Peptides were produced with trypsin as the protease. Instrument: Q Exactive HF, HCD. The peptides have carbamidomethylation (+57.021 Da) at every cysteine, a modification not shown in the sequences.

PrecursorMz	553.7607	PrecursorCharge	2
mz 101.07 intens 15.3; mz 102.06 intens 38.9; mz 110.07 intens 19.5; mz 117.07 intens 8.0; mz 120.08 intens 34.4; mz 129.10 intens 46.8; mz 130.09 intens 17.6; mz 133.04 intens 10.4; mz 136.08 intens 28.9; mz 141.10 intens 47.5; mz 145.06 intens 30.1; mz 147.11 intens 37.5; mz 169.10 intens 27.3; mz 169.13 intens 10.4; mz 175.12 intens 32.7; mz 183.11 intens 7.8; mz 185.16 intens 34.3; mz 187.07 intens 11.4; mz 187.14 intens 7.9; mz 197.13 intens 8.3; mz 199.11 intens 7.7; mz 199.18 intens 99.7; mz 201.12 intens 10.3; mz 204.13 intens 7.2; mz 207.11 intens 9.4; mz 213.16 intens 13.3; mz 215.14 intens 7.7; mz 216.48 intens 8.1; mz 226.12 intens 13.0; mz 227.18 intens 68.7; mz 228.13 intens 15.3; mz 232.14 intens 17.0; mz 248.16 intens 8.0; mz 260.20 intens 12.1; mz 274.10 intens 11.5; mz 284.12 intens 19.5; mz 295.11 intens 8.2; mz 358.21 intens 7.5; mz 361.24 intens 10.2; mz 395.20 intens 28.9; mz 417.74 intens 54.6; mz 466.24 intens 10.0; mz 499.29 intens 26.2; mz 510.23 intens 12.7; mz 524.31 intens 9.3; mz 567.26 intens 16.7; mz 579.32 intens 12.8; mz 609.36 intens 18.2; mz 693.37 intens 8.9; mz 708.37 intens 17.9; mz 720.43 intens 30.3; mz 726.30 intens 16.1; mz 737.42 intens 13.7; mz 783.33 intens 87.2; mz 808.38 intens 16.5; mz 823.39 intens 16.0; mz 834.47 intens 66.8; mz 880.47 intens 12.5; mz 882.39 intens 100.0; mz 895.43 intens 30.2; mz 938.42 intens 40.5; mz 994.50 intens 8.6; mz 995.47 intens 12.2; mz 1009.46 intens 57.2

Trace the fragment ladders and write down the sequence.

Precursor at m/z 553.7607 and 2+, hence neutral mass 1105.507 Da.

y ions, from the C-terminus, starting at water plus a proton (19.018):
y1 175.12: +156.10 = R
y3 466.24: +291.12 = possibly Q + Y
y4 579.32: +113.08 = L/I
y5 708.37: +129.05 = E
y6 823.39: +115.02 = D
y7 938.42: +115.03 = D
y8 1009.46: +71.04 = A
MH+ - last y ion: 97.05 = P

Beginning at a proton (1.007), read the b ions from the N-terminus:
b2 169.10: +168.09 = possibly A + P
b3 284.12: +115.02 = D

From these steps alone: PADDEL[291.12]R. Read L as L or I.

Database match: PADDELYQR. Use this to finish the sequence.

Gap 291.12 -> YQ (291.122)
Calculated mass 1105.504 Da; observed 1105.507 Da.

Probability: 99%
Peaks accounted for: 1009.46 [y8], 141.10 [a2], 938.42 [y7], 102.06 [imm E], 175.12 [y1], 136.08 [imm Y], 169.10 [b2], 284.12 [b3], 708.37 [y5], 823.39 [y6], 101.07 [imm Q], 579.32 [y4], 466.24 [y3]